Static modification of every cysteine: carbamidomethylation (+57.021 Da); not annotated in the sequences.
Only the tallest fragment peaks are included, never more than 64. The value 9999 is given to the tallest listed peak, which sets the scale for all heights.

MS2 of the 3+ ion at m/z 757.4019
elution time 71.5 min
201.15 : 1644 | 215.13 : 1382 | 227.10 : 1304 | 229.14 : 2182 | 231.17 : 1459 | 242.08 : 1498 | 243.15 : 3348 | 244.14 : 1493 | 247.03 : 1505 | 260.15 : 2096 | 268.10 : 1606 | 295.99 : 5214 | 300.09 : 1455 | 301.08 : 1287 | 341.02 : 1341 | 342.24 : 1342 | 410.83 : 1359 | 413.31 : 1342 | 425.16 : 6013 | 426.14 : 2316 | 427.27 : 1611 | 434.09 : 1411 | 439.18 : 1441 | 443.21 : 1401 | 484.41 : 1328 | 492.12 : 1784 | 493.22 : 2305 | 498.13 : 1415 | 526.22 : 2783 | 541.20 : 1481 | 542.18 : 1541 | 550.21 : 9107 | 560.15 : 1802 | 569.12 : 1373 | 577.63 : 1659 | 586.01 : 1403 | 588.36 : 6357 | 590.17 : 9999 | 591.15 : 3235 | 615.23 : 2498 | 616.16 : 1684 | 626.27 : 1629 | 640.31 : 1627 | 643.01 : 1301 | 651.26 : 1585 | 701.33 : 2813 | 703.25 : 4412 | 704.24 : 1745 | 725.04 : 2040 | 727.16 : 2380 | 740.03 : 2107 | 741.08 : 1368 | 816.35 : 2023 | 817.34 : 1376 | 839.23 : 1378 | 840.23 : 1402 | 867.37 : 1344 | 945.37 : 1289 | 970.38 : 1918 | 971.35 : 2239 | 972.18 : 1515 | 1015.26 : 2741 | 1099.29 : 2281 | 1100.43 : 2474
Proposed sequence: (-17.03)-QALEYLVQGGPVSEILPNGFR
Confidence: high
Molecular formula: C104H160N26O31
Calculated monoisotopic mass: 2269.1743 Da
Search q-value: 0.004
Protein match: Spore germination protein GerM (gerM, P39072)
Position in protein: 106-126
Organism: Bacillus subtilis
Peak assignments: {"y4": 493.22, "y5 +P": 590.17, "y6 +L": 703.25, "y7 +I": 816.35, "y8 +E": 945.37, "y11 2+ +PVS": 615.23, "b3 +(-17.03)-QAL": 295.99, "b4 +E": 425.16, "b5 +Y": 588.36, "b6 +L": 701.33, "a3": 268.10, "b4 13C": 426.14, "y5 13C": 591.15, "y6 13C": 704.24, "y7 13C": 817.34}

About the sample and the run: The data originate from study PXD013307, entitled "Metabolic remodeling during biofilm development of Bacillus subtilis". Source organism: Bacillus subtilis subsp. subtilis NCIB 3610 = ATCC 6051 = DSM 10. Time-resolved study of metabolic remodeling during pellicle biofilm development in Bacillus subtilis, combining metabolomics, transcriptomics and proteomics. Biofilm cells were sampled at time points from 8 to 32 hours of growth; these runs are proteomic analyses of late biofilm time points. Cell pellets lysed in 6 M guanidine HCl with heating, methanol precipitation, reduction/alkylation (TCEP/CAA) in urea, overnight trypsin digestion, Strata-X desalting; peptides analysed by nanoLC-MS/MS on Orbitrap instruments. Conditions of this sample: strain: NCIB 3610; material: pellicle biofilm cells; time: 28 h. Enzyme used for proteolysis: trypsin. Fragmentation technique: HCD. MS2 resolution: low (0.5 m/z tolerance).